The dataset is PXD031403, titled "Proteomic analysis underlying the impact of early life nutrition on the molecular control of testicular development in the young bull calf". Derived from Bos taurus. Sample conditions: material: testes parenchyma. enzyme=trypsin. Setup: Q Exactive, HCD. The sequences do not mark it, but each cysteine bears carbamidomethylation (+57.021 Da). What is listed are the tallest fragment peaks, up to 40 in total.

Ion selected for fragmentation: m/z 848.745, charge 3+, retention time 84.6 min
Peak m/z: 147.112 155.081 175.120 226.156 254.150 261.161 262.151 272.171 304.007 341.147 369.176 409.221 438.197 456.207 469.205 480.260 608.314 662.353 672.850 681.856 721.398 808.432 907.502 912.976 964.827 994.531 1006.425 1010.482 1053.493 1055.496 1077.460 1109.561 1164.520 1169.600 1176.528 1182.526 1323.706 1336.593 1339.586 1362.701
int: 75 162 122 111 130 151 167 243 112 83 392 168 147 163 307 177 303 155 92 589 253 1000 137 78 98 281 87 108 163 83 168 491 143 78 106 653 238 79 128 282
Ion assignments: 175.120: y1 +R | 262.151: y2 +S | 409.221: y3 +F | 480.260: y4 +A | 608.314: y5 +Q | 721.398: y6 +L | 808.432: y7 +S | 907.502: y8 +V | 994.531: y9 +S | 1109.561: y10 +D | 1362.701: y13 +PGV | 681.856: y13^2+ | 341.147: b4 | 469.205: b6 +GA | 1053.493: b12 | 1182.526: b13 +E | 1336.593: b15 +PG | 672.850: y13-H2O^2+ | 1164.520: b13-H2O | 155.081: internal GP | 254.150: internal PGV | 369.176: internal PGVD | 456.207: internal PGVDS
Best match: GDPAGAGPETSLEPGVDSVSLQAFSR [confident]
Mods: none
Share of listed intensity explained: 75%
Cleavages seen: 15 of 25
Source protein: RNA-binding protein 10 (RBM10, A0A3Q1NN09)
Position in protein: 615-640
Protein's organism: Bos taurus
Residues whose order the peaks leave open: G1-A4, G5-A6, G7-L12, P14-G15